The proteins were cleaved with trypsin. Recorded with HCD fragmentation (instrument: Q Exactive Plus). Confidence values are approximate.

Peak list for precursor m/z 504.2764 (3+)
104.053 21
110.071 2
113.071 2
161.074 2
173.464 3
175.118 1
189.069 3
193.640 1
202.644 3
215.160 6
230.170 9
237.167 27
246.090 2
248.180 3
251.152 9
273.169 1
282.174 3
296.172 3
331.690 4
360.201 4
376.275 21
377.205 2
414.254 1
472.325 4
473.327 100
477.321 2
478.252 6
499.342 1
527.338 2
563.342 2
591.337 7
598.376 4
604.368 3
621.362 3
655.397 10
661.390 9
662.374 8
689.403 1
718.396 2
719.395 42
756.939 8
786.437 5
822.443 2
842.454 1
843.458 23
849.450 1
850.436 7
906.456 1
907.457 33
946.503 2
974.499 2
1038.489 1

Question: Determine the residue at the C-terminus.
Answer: Lysine (K).

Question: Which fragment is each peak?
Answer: 376.28 is y1, 473.33 is y2, 237.17 is y2^2, 604.37 is y3, 661.39 is y4, 849.45 is y6, 377.21 is b1, 478.25 is b2, 591.34 is b3, 662.37 is b4, 719.40 is b5, 850.44 is b6, 907.46 is b7, 1038.49 is b8, 414.25 is b2-CH4SO, 527.34 is b3-CH4SO, 598.38 is b4-CH4SO, 655.40 is b5-CH4SO, 786.44 is b6-CH4SO, 843.46 is b7-CH4SO, 974.50 is b8-CH4SO, 563.34 is a3, 822.44 is a6, 161.07 is internal-GM-CO, 189.07 is internal-GM, 246.09 is internal-GMG, 104.05 is Imm-M, 230.17 is whole tag

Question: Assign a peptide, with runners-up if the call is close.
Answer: [+229.1629]-M[+15.9949]TLAGMGMPK[+229.1629]
Certainty: firm, 99%

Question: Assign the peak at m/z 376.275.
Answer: The peak at m/z 376.275 is the ion y1, which here means the last residue (K), charge 1+.

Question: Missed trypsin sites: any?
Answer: No.